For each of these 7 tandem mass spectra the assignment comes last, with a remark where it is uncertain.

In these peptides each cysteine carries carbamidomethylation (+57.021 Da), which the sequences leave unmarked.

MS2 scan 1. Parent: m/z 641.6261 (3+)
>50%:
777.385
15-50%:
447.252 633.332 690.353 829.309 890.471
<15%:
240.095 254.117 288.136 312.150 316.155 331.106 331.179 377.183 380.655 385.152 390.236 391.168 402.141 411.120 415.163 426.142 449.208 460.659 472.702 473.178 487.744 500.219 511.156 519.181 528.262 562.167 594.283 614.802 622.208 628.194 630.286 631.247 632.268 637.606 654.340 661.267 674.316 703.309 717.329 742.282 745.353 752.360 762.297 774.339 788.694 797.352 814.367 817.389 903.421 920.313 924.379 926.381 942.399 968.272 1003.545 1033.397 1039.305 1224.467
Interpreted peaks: b(8)++ 460.659, y(6)+ 690.353, b(7)-H2O+ 742.282, y(7)+ 777.385, b(15)-H2O++ 814.367, y(14)++ 817.389, y(8)+ 890.471, b(8)+ 920.313, y(9)+ 1003.545, b(9)+ 1033.397
Shortlist:
1. MASCD[Dehydrated]RGCLLSP[Oxidation]GEIMK (prob. 0.25)
2. MASCD[Dehydrated]RGCLLSPGEIM[Oxidation]K (prob. 0.10)
Positional isomers that this scan does not fully resolve.

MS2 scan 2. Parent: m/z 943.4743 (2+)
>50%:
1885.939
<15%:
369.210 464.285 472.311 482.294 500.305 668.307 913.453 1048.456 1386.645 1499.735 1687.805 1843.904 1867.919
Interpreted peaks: b(4)-H2O+ 369.210, a(5)+ 472.311, b(5)-H2O+ 482.294, b(5)+ 500.305, y(11)+ 1386.645, y(12)+ 1499.735, y(14)+ 1687.805
Shortlist:
1. VVSTLHIQHQDWM[Oxidation]SGK[Label:2H(4)] (prob. 0.45)
2. VVSTLHIQHQDW[Oxidation]MSGK[Label:2H(4)] (prob. 0.05)
Positional isomers that this scan does not fully resolve.

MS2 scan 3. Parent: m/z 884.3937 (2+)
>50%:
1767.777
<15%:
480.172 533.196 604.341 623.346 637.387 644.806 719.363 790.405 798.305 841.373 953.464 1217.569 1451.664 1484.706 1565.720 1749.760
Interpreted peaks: b(4)+ 480.172, b(5)-H2O+ 533.196, y(5)+ 604.341, y(11)++ 644.806, y(6)+ 719.363, y(7)+ 790.405, b(7)-NH3+ 798.305, y(8)+ 953.464, y(10)+ 1217.569, prec+ 1767.777
Shortlist:
1. SYNDATYYADSVKDR (prob. 0.40)

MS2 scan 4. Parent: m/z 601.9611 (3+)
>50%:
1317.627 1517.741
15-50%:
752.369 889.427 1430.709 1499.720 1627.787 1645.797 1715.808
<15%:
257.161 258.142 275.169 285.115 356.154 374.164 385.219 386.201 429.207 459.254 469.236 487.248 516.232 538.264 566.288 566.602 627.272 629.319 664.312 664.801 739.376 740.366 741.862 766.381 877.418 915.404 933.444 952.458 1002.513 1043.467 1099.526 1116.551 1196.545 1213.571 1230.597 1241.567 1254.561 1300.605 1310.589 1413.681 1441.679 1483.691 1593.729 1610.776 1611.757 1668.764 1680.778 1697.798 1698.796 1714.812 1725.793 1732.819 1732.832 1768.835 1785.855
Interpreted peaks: y(2)-H2O+ 257.161, y(2)-NH3+ 258.142, y(2)+ 275.169, b(3)-H2O+ 285.115, y(3)-H2O+ 385.219, y(3)-NH3+ 386.201, y(4)+ 566.288, y(5)+ 752.369, y(6)+ 889.427, y(7)+ 1002.513, y(8)-NH3+ 1099.526, y(8)+ 1116.551
Shortlist:
1. SSQNIGTNIHWYQQK (prob. 0.90)
Modified residues: none | Precursor error: -4.7 ppm | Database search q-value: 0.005 | Residues whose order the peaks leave open: S1-T7, Y12-Q13, Q14-K15

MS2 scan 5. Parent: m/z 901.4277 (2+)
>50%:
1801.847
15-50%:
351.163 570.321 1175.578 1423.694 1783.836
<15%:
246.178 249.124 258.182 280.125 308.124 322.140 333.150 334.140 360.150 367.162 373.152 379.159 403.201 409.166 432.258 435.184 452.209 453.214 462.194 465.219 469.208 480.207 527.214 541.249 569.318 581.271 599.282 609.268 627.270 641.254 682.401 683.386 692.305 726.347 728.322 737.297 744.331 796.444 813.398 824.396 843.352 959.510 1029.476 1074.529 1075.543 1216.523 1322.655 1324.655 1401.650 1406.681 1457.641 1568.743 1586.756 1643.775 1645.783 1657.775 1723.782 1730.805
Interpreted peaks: y(2)+ 246.178, int. TF 249.124, int. SGY 308.124, int. GYT 322.140, a(4)+ 351.163, b(4)+ 379.159, y(3)+ 432.258, a(5)+ 452.209, b(5)-H2O+ 462.194, int. GYTF 469.208, b(5)+ 480.207, int. FTDY 527.214, y(4)+ 569.318, a(6)+ 599.282, b(6)-H2O+ 609.268, b(6)+ 627.270, y(5)+ 682.401, b(7)+ 728.322, y(6)+ 796.444, y(13)-H2O++ 813.398, b(8)+ 843.352, y(7)+ 959.510, y(8)+ 1074.529, y(9)+ 1175.578, b(11)-NH3+ 1216.523, y(10)+ 1322.655, y(11)-NH3+ 1406.681, y(11)+ 1423.694, y(12)-H2O+ 1568.743, y(12)+ 1586.756, y(13)+ 1643.775, y(14)+ 1730.805, prec+ 1801.847
Shortlist:
1. ASGYTFTDYNIHWVK (prob. 0.75)

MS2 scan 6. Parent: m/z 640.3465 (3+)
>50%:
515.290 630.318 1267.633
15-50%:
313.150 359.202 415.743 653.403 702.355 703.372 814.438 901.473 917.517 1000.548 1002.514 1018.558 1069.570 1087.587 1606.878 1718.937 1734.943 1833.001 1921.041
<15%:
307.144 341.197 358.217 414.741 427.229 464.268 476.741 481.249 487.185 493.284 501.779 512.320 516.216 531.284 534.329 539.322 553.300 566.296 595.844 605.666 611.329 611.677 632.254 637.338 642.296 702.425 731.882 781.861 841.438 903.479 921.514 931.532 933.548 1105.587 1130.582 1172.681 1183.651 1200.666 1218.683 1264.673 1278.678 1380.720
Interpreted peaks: b(3)+ 313.150, y(3)-H2O+ 341.197, y(3)+ 359.202, b(8)-H2O++ 414.741, y(5)+ 515.290, b(5)+ 539.322, b(11)++ 553.300, y(6)+ 630.318, int. PQLLIH 702.425, y(8)+ 814.438, y(9)+ 901.473, b(9)+ 917.517, b(10)-H2O+ 1000.548, y(10)+ 1002.514, b(10)+ 1018.558, b(11)-H2O+ 1087.587, b(11)+ 1105.587, y(12)+ 1130.582, b(12)-H2O+ 1200.666, b(12)+ 1218.683, y(13)+ 1267.633, y(14)+ 1380.720, y(16)+ 1606.878, y(17)+ 1734.943
Shortlist:
1. SPQLLIHGATSLADGVPSR (prob. 0.75)

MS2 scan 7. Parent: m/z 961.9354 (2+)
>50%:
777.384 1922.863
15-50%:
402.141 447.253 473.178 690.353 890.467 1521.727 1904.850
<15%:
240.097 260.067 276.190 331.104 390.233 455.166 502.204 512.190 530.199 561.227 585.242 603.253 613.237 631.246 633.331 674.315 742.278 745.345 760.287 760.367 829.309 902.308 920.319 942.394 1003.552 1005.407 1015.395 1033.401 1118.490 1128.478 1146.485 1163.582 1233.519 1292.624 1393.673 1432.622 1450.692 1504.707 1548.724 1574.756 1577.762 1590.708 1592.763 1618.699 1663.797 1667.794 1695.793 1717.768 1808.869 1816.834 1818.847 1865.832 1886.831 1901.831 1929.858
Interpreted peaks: y(6)+ 690.353, b(7)-H2O+ 742.278, b(7)+ 760.287, y(7)+ 777.384, y(8)+ 890.467, b(8)-H2O+ 902.308, b(8)+ 920.319, y(9)+ 1003.552, a(9)+ 1005.407, b(9)-H2O+ 1015.395, b(9)+ 1033.401, a(10)+ 1118.490, b(10)-H2O+ 1128.478, b(10)+ 1146.485, y(10)+ 1163.582, b(11)+ 1233.519, prec+ 1922.863
Shortlist:
1. MAS[Dehydrated]CDRGCLLSP[Oxidation]GEIMK (prob. 0.15)
2. MAS[Dehydrated]CDRGCLLSPGEIM[Oxidation]K (prob. 0.15)
3. MASCD[Dehydrated]RGCLLSPGEIM[Oxidation]K (prob. 0.10)
Positional isomers that this scan does not fully resolve.

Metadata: The sample comes from Rattus norvegicus. The study asks whether microtubule acetylation in mesenteric artery smooth muscle is altered in spontaneously hypertensive rats compared with normotensive rats. Mesenteric arteries were immunoprecipitated with anti-acetylated tubulin antibodies and analysed by mass spectrometry. Functional tests used the HDAC-6 inhibitor tubacin. The proteins were cleaved with trypsin. The instrument was timsTOF Pro. Charge deconvolution was applied to those fragments whose charge was readable.